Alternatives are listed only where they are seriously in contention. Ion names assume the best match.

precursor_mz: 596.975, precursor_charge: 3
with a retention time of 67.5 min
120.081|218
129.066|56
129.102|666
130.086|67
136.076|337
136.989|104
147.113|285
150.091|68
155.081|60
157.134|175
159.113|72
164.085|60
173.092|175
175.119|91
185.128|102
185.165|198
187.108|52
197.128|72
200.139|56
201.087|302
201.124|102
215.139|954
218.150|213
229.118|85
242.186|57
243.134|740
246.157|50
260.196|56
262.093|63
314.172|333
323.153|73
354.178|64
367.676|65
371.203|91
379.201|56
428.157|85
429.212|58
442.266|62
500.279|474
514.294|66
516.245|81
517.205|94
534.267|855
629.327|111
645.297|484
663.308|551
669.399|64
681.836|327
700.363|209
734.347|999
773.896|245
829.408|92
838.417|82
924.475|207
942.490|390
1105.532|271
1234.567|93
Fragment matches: 147.113 (y1 +K) | 218.150 (y2 +A) | 371.203 (y3 +H(+15.99)) | 534.267 (y4 +Y) | 663.308 (y5 +E) | 734.347 (y6 +A) | 367.676 (y6²⁺) | 1105.532 (y11) | 1234.567 (y12 +E) | 681.836 (y13²⁺ +K) | 773.896 (y15²⁺ +AL) | 838.417 (y16²⁺ +E) | 243.134 (b2 +LE) | 314.172 (b3 +A) | 942.490 (b10) | 129.102 (y1-H2O) | 130.086 (y1-NH3) | 200.139 (y2-H2O) | 201.124 (y2-NH3) | 354.178 (y3-NH3) | 645.297 (y5-H2O) | 323.153 (y5-H2O²⁺) | 516.245 (y10-NH3²⁺) | 924.475 (b10-H2O) | 215.139 (a2) | 157.134 (internal AL-CO) | 173.092 (internal EA-CO) | 185.128 (internal AL) | 201.087 (internal EA) | 242.186 (internal LK) | 442.266 (internal EALK) | 517.205 (internal AEYH(+15.99)) | 136.076 (imm. Y)
Top hit: LEALKEGGGSLAEYH(+15.99)AK 90%
Theoretical neutral mass: 1787.9054 Da
Matched intensity: 79%
Bond coverage: 13 of 16
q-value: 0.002
Protein: Apolipoprotein A-I (APOA1, P15497)
Location: 201-217
Organism: Bos taurus
Precursor neutral mass: 1787.903 Da

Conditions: Sample origin: Homo sapiens. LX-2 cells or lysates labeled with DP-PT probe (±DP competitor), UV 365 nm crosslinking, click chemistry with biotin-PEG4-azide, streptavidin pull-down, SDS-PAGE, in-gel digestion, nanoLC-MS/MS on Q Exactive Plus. Conditions of this sample: strain: LX-2; material: hepatic stellate cell lysate (in vitro labeling); comparison: 20 µM DP-PT probe versus 20 µM DP-PT probe plus 100 µM DP. The enzyme used for digestion was trypsin. Note that fragmentation was by HCD.